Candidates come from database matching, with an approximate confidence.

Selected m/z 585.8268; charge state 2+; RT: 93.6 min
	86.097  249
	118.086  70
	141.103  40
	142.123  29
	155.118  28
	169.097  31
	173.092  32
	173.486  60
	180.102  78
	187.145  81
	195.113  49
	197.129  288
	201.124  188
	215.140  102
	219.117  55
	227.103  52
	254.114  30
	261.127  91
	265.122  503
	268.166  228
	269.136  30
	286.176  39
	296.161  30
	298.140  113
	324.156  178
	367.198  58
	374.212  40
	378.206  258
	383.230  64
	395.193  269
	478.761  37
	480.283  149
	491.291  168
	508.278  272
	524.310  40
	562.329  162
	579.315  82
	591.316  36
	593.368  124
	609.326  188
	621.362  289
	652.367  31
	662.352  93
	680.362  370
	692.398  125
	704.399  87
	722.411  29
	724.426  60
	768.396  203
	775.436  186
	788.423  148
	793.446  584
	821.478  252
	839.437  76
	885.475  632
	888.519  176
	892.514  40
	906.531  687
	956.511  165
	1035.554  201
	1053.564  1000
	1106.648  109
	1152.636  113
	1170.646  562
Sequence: LTAPPEALLM[Oxidation]V, 99%
Modified residues: oxidation on M10
Precursor error: +2.1 ppm
Explained intensity: 88%
Bonds covered: 9 of 10
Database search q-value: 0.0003
Source protein: Nucleolar complex protein 4 homolog (NOC4L, Q9BVI4)
Residues: 377-387
Taxon: Homo sapiens
Neutral mass: 1169.639 Da
Ion assignments:
y1	118.086
y2	265.122
y3	378.206
y4	491.291
y5	562.329
y7	788.423
y8	885.475
y9	956.511
b2	215.140
b3	286.176
b4	383.230
b5	480.283
b6	609.326
b7	680.362
b8	793.446
b9	906.531
b10	1053.564
y2-CH4SO	201.124
y7-CH4SO	724.426
y8-CH4SO	821.478
y9-CH4SO	892.514
b2-H2O	197.129
b3-H2O	268.166
b6-H2O	591.316
b7-H2O	662.352
b8-H2O	775.436
b9-H2O	888.519
b10-H2O	1035.554
a2	187.145
a7	652.367
p	1170.646
internal AP-CO	141.103
internal AP	169.097
internal TA	173.092
internal PP	195.113
internal PE	227.103
internal LM[Oxidation]	261.127
internal PEA	298.140
internal PPE	324.156
internal TAPP	367.198
internal LLM[Oxidation]	374.212
internal APPE	395.193
internal PPEAL	508.278
internal PEALL	524.310
internal PPEALL	621.362
Imm-L/I	86.097

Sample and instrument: Derived from Homo sapiens. Sample details: run type: fraction series; strain: SK-N-MC expressing HLA-A*02:01; material: cells; health: Ewing sarcoma; treatment: untreated; extract: HLA class I peptides (bb7.2 immunoprecipitation); fraction: 6. Peptides analyzed as is, no protease digest. For these measurements the instrument was Orbitrap Fusion.